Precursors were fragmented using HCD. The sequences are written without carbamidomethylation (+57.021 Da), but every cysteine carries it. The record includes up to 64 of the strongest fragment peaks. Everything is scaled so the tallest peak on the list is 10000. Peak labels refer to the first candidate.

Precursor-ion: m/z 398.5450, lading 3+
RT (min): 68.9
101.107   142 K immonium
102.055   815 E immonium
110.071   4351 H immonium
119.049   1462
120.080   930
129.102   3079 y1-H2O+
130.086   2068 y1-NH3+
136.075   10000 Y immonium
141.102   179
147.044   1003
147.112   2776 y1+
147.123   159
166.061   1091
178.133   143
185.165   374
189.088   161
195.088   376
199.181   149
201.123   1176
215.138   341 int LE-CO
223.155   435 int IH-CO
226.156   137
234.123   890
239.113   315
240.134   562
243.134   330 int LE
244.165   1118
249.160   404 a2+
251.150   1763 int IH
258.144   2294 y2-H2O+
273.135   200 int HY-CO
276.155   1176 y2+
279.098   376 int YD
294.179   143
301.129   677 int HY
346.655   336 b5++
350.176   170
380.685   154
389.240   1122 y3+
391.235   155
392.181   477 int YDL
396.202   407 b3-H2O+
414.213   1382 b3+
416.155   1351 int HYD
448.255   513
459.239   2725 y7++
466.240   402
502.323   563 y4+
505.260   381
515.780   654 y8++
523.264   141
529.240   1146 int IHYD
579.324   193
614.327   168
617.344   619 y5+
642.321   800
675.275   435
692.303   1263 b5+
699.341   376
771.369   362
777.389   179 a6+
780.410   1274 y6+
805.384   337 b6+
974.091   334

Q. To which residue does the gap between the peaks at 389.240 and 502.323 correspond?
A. Measured gap 113.083 versus residue mass 113.084: a match to leucine or isoleucine (L/I).

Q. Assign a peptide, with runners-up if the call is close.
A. YIHYDLLEK, probability 99%